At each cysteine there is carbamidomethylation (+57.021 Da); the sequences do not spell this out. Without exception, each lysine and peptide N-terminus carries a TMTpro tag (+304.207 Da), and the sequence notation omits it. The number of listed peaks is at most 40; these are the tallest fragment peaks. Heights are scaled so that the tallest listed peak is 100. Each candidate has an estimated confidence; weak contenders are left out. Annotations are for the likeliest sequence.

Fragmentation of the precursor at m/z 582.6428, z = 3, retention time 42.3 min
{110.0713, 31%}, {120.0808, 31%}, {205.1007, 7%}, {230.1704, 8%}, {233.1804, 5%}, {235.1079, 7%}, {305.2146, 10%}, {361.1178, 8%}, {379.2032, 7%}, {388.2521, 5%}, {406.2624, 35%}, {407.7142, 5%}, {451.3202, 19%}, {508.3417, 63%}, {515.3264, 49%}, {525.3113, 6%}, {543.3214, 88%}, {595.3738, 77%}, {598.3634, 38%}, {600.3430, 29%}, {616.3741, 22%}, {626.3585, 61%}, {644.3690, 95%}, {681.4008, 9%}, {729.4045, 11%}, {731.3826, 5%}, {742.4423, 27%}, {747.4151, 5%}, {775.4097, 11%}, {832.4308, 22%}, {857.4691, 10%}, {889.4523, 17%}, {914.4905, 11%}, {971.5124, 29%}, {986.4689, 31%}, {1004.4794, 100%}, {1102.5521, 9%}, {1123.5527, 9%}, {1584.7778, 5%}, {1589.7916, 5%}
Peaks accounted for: immonium H at 110.0713, immonium F at 120.0808, int FS at 235.1079, tag ion at 305.2146, int MGGD at 361.1178, b4-H2O++ at 379.2032, b1 at 406.2624, b5-H2O++ at 407.7142, y1 at 451.3202, y2 at 508.3417, a2 at 515.3264, b2-H2O at 525.3113, b2 at 543.3214, y3 at 595.3738, a3 at 616.3741, b3-H2O at 626.3585, b3 at 644.3690, y4 at 742.4423, a4 at 747.4151, b4 at 775.4097, b5 at 832.4308, y5 at 857.4691, b6 at 889.4523, y6 at 914.4905, y7 at 971.5124, b7-H2O at 986.4689, b7 at 1004.4794, y8 at 1102.5521
Leading candidate: THTMGGDFSGK (confidence 99%)
Modifications: only the fixed ones; Chemical formula: C63[13C]14H122N16[15N]4O23S; Calculated mass: 1744.9063 Da; Explained intensity: 87%; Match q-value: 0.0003; Precursor neutral mass: 1744.907 Da; Residues the ladder does not order: none

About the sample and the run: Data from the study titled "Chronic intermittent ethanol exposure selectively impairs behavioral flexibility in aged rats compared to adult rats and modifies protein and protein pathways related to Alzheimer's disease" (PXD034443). organism=Rattus norvegicus. Sample conditions: material: hippocampus; time: young adult (8 weeks old at start); tmt mix: ethanol gavage and water gavage rats; fraction: 4. Enzymatic digestion was performed using trypsin. Tandem mass spectra were obtained on Q Exactive HF.